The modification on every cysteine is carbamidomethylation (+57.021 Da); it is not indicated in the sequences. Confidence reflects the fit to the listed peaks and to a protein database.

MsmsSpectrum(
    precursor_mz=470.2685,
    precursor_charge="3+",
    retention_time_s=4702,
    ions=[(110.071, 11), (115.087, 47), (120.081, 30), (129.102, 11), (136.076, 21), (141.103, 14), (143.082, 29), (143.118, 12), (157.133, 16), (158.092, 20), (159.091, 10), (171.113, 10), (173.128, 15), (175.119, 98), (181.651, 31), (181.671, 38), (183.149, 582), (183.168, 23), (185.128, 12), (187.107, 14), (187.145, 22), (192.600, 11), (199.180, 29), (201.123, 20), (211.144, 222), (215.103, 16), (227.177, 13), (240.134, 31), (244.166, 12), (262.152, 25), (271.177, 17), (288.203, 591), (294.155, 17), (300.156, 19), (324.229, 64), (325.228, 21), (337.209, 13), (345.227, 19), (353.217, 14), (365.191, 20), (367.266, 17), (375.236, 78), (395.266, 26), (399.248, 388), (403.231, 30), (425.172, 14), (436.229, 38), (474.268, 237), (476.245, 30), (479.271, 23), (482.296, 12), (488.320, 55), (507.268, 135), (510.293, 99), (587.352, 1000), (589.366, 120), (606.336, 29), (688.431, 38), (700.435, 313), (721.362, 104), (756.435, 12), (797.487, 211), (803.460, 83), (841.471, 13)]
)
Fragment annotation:
175.119: y1 +R
262.152: y2 +S
375.236: y3 +L
488.320: y4 +L
589.366: y5 +T
688.431: y6 +V
803.460: y7 +D
294.155: b3 +HGV
365.191: b4 +A
436.229: b5 +A
507.268: b6 +A
606.336: b7 +V
721.362: b8 +D
158.092: y1-17
479.271: a6
110.071: Imm-H
Peptide matches:
1) HGVAAAVDVTLLSR: 0.99
Modified residues: none | Molecular formula: C61H105N19O19 | Calculated monoisotopic mass: 1407.7834 Da | Precursor error: +0.2 ppm | Bonds covered: 11 of 13 | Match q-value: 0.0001 | Protein: Phosphate-specific transport system accessory protein PhoU homolog 2 (phoU2, P9WI95) | Precursor neutral mass: 1407.784 Da | Stretches of unproven order: H1-V3
Likely interfering peptide: AAPILADLR (2+), giving b2 143.082, b3 240.134, y2 288.203, b4 353.217, y3 403.231, y4 474.268, y5 587.352, y6 700.435, y7 797.487

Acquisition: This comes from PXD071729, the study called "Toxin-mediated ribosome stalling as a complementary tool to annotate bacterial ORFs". In terms of species, the sample is from Mycobacterium tuberculosis H37Rv. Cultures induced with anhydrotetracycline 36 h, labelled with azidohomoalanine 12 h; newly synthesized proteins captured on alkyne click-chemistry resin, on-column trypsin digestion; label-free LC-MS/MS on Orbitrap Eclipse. The protease used was trypsin. Note that the instrument was Orbitrap Eclipse.